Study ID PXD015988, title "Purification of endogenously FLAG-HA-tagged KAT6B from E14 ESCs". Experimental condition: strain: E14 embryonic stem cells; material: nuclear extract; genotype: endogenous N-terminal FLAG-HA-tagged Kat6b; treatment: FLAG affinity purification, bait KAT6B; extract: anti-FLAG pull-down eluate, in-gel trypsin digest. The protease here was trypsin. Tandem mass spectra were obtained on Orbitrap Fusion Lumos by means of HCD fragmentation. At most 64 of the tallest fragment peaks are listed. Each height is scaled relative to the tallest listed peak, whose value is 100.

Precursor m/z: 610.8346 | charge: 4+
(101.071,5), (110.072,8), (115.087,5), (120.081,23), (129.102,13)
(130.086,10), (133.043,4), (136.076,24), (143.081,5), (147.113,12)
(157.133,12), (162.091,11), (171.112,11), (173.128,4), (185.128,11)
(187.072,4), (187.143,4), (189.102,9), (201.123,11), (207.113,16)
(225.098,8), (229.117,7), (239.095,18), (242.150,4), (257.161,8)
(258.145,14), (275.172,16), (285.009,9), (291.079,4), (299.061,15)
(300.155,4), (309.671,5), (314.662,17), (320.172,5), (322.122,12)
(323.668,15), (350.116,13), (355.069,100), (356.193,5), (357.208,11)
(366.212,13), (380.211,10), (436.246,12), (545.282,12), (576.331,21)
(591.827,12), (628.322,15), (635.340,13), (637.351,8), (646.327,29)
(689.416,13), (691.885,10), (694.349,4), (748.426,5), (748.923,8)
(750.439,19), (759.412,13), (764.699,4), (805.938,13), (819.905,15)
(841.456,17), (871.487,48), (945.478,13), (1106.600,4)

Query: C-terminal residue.
Lysine, K.

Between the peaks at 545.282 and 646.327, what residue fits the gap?
The peaks are 101.045 apart, matching threonine (T) with residue mass 101.048.

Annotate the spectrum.
y1 (147.11), y2 (275.17), y5 (576.33), y6 (689.42), y10 2+ (591.83), y11 2+ (635.34), y12 2+ (691.89), y13 2+ (748.43), y14 2+ (805.94), y15 2+ (841.46), b2 (320.17), b4 (545.28), b5 (646.33), b5 2+ (323.67), b6 (759.41), b6 2+ (380.21), b8 (945.48), b14 2+ (819.91), y1-H2O (129.10), y1-NH3 (130.09), y2-H2O (257.16), y2-NH3 (258.15), b5-H2O (628.32), b5-H2O 2+ (314.66), LA-CO internal (157.13), IS-CO internal (173.13), LA internal (185.13), AD internal (187.07), IS internal (201.12), SH internal (225.10), DL internal (229.12), LAD internal (300.16), imm. Q (101.07), imm. H (110.07), imm. Y (136.08), y13 2+ iso1 (748.92)

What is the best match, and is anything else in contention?
YRPQTLADLISHQDILSTIQK
Est. probability: 99%
Could also be: none found
Likely also present: LGANILLETFK, 2+, precursor 609.86. Ions: b2 (171.11), b3 (242.15), b4 (356.19), y5 (637.35), y6 (750.44)